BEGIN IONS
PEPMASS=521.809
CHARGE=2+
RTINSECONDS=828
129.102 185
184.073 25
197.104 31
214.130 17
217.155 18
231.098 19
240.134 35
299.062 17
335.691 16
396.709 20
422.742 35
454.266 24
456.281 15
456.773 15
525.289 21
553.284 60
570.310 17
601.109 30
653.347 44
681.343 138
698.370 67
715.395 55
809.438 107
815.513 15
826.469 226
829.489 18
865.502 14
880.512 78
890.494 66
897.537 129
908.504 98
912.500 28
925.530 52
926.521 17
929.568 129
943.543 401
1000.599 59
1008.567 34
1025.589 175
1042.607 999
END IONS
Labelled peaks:
- 217.16: y2 +VV
- 829.49: y7
- 214.13: b2 +GR
- 570.31: b5 +ERA
- 698.37: b6 +Q
- 826.47: b7 +K
- 925.53: b8 +V
- 456.28: y4-NH3
- 197.10: b2-NH3
- 553.28: b5-NH3
- 681.34: b6-NH3
- 809.44: b7-NH3
- 908.50: b8-NH3
- 454.27: b8-H2O++
- 897.54: a8
- 1042.61: precursor
Candidates:
1) GRERAQKVV, probability 0.99
PTMs: none | Formula: C43H79N17O13 | Share of listed intensity explained: 57% | Backbone bonds with an ion: 5 of 8 | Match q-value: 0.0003 | Source protein: Complement C1q subcomponent subunit B (C1QB, P02746) | Position in protein: 187-195 | Taxon: Homo sapiens | Measured neutral mass: 1041.603 Da

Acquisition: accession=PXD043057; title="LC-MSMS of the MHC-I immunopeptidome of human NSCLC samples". The biological material was derived from Homo sapiens. Conditions of this sample: material: lung tumor tissue; clinical group: non-small cell lung carcinoma; extract: MHC class I immunoprecipitation (W6/32), eluted peptides. No protease was added before measurement. The mass spectrometer used for acquisition was orbitrap.